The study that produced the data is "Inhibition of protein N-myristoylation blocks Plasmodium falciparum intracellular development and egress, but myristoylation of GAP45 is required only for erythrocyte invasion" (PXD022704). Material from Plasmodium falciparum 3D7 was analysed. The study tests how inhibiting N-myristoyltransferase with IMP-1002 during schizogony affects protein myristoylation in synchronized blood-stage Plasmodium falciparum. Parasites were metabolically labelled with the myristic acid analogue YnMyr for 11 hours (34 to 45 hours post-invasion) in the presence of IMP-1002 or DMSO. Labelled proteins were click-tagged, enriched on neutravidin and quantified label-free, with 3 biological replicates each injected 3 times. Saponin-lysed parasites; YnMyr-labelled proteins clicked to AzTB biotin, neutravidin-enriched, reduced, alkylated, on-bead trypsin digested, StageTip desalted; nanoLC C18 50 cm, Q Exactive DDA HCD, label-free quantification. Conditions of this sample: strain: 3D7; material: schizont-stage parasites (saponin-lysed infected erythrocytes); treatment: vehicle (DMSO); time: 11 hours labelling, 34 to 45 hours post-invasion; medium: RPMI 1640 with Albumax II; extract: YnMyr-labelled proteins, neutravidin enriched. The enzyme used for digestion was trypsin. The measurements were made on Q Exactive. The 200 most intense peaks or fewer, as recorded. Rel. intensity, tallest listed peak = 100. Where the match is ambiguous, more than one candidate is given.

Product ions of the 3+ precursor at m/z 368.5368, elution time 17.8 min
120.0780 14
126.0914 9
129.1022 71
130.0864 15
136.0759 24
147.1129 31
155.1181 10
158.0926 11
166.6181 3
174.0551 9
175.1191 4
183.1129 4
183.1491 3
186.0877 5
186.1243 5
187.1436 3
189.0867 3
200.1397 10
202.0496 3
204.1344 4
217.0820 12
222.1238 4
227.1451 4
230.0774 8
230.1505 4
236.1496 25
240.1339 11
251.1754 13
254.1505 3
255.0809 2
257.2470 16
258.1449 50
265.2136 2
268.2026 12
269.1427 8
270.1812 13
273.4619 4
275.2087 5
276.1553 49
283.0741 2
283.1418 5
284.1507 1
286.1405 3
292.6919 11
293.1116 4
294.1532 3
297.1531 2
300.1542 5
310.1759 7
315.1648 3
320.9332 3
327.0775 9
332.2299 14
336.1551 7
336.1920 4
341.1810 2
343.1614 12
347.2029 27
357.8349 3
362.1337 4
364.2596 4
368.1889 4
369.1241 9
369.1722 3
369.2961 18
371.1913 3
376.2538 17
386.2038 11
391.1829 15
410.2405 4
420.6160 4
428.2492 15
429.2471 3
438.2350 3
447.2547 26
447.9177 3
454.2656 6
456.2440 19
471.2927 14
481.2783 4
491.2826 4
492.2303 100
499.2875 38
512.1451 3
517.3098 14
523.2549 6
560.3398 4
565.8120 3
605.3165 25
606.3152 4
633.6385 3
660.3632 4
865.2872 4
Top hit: AKEGIITDEK
Confidence: 0.99
Next best: nothing close
Modified residues: none
Calculated mass: 1102.5870 Da
Precursor error: +1.4 ppm
Matched intensity: 46%
Cleavages seen: 7 of 9
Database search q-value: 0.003
Protein match: Sel1 repeat-containing protein, putative (PF3D7_0204100, Q9TY98)
Taxon: Plasmodium falciparum
Neutral mass: 1102.589 Da
Stretches of unproven order: A1-K2, E3-G4
Interpreted peaks:
ion	m/z
y1-H2O	129.1022
y1-NH3	130.0864
y1	147.1129
b2-NH3	183.1129
b2	200.1397
y2-H2O	258.1449
y2	276.1553
y5-H2O++	294.1532
internal EGI	300.1542
internal KEG	315.1648
b4	386.2038
y3	391.1829
internal KEGI	428.2492
a5	471.2927
b5-H2O	481.2783
y4	492.2303
b5	499.2875
y5	605.3165
y5 isotope	606.3152